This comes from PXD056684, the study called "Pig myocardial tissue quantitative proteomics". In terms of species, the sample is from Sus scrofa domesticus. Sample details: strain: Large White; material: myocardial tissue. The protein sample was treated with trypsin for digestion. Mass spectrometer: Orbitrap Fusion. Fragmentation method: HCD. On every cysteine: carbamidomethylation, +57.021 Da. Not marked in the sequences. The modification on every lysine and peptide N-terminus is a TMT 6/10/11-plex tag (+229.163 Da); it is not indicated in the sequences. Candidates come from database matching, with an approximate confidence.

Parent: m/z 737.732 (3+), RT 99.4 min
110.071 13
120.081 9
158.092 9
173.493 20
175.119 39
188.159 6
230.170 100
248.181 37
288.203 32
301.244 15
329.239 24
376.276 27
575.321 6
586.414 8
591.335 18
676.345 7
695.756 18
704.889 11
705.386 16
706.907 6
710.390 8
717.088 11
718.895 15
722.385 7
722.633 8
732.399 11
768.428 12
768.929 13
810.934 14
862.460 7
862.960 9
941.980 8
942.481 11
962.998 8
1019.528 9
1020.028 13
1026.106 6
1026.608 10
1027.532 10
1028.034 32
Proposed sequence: VFDKESNGTVMGAELR
Probability: 0.90
Mods: only the fixed ones; Calculated monoisotopic mass: 2210.1771 Da; Explained intensity: 53%; Bonds covered: 7 of 15; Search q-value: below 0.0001
Marked peaks: 230.170 is intact tag, 175.119 is y_1, 288.203 is y_2, 329.239 is b_1, 591.335 is b_3, 301.244 is a_1, 718.895 is b_9++, 810.934 is y_13++, 768.929 is b_10++ 13C, 768.428 is b_10++, 942.481 is y_15++ 13C, 120.081 is Imm-F, 862.960 is b_12++ 13C, 158.092 is y_1-NH3, 941.980 is y_15++, 676.345 is y_6, 862.460 is b_12++